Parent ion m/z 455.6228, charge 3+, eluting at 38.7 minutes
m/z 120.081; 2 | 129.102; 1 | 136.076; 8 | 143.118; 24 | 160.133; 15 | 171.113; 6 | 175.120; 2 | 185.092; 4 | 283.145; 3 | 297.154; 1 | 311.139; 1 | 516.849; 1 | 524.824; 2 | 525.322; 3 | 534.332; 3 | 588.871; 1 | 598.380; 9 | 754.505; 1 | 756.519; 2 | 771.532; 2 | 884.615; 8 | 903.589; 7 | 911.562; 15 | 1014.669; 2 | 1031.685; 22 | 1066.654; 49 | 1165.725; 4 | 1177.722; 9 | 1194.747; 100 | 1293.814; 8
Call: AVYFIARKIRK (confidence 99%)
Elemental formula: C65H109N19O13
Share of listed intensity explained: 62%
Bonds covered: 5 of 10
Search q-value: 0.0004
Protein match: Carbonic anhydrase 14 (CA14, Q9ULX7)
Position in protein: 307-317
Taxon: Homo sapiens
Fragment annotation:
mz,ion
1194.75,y9
143.12,a2
1031.69,y8
1177.72,y9-NH3
136.08,Imm-Y
884.62,y7
1293.81,y10
171.11,b2
283.15,int(YF-CO)
120.08,Imm-F
771.53,y6
129.10,y1-H2O
311.14,int(YF)
754.51,y6-NH3

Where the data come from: The specimen is from Homo sapiens. Conditions of this sample: extract: MHC class I immunoprecipitated peptides. Digestion protocol: none (no protease). The instrument used was orbitrap.